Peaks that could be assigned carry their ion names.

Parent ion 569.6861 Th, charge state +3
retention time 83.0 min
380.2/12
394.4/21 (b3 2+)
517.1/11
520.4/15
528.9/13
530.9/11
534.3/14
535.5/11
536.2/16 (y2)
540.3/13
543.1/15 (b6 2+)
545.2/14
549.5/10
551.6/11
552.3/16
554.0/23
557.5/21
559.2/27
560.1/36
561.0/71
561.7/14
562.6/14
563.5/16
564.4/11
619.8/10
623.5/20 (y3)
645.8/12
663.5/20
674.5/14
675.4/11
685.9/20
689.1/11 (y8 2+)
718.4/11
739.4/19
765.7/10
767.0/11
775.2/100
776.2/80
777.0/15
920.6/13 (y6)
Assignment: [TMT6plex]-TVK[TMT6plex]PSLSC[Carbamidomethyl]K[TMT6plex]
How sure: probable
Explained intensity: 12% | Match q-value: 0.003 | From protein: ATPase family gene 2 protein homolog B (AFG2B, Q9BVQ7)

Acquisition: The sample was obtained from Homo sapiens. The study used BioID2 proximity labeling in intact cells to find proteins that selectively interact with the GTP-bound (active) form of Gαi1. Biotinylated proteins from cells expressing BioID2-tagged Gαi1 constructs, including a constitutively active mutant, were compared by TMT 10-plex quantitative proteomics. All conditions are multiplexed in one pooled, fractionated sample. Digestion was done with trypsin. Spectra were acquired by CID fragmentation; the instrument was Orbitrap Fusion. The fragment scans are low resolution (about ±0.5 m/z).